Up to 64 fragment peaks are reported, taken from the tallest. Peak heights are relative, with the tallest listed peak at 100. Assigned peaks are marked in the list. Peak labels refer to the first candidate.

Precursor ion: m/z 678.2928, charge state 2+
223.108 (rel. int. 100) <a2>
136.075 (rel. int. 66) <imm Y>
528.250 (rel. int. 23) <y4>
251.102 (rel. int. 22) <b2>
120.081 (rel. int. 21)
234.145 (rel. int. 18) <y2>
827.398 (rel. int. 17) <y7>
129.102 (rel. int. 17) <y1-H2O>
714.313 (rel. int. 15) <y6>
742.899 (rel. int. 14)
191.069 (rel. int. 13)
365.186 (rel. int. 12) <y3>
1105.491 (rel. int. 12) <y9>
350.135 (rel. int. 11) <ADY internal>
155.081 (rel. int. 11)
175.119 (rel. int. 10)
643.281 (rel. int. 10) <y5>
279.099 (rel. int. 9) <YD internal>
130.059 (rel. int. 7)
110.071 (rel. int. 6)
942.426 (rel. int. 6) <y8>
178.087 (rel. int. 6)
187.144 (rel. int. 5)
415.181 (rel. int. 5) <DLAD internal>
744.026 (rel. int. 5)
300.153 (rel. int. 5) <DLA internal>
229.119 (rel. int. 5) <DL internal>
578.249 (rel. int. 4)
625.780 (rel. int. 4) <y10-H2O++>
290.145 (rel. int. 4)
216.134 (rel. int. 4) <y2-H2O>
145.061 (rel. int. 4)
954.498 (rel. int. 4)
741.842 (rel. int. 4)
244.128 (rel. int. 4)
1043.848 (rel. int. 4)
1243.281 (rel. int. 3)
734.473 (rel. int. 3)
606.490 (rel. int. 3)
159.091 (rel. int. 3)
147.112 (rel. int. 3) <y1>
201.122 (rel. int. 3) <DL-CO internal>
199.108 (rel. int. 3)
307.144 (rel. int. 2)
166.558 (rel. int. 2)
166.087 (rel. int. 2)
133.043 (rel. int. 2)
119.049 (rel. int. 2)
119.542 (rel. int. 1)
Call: SYYDLADYMSK
Probability correct: 99%
Other candidates: none in contention
Modified residues: none; Molecular formula: C61H86N12O21S; Error: -3.0 ppm; Specificity: one end was not made by the enzyme; Stretches of unproven order: S1-Y2

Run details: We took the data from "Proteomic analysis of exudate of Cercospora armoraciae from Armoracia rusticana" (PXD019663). The specimen is from Cercospora armoraciae. Sample conditions: material: hyphal exudate droplets; medium: potato dextrose agar; time: 20 days growth. Enzyme: trypsin. Spectrometer: Orbitrap Fusion Lumos.